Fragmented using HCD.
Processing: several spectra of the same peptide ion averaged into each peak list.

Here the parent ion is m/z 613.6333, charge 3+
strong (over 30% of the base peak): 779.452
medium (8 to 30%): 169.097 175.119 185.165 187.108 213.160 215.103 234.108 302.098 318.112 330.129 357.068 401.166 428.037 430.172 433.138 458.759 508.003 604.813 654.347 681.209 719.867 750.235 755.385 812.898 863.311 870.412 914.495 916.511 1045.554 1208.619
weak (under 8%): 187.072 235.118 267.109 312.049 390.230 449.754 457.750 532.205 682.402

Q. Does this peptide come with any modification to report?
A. Negative.

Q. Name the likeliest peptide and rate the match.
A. VDDAMVYEHPTGHVIR (confidence 0.99)

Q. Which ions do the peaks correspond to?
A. 175.119 y1+ | 682.402 y6+ | 779.452 y7+ | 390.230 y7++ | 916.511 y8+ | 458.759 y8++ | 1045.554 y9+ | 1208.619 y10+ | 604.813 y10++ | 654.347 y11++ | 719.867 y12++ | 755.385 y13++ | 812.898 y14++ | 870.412 y15++ | 215.103 b2+ | 330.129 b3+ | 401.166 b4+ | 532.205 b5+ | 449.754 y8-H2O++ | 187.108 a2+ | 185.165 VI-CO internal | 187.072 DA internal | 213.160 VI internal | 235.118 HP internal | 267.109 EH internal | 302.098 DDA internal | 318.112 DAM internal | 430.172 YEH internal | 433.138 DDAM internal

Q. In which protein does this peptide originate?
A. Pyridoxal phosphate phosphatase YbhA (ybhA, P21829), residues 108 to 123.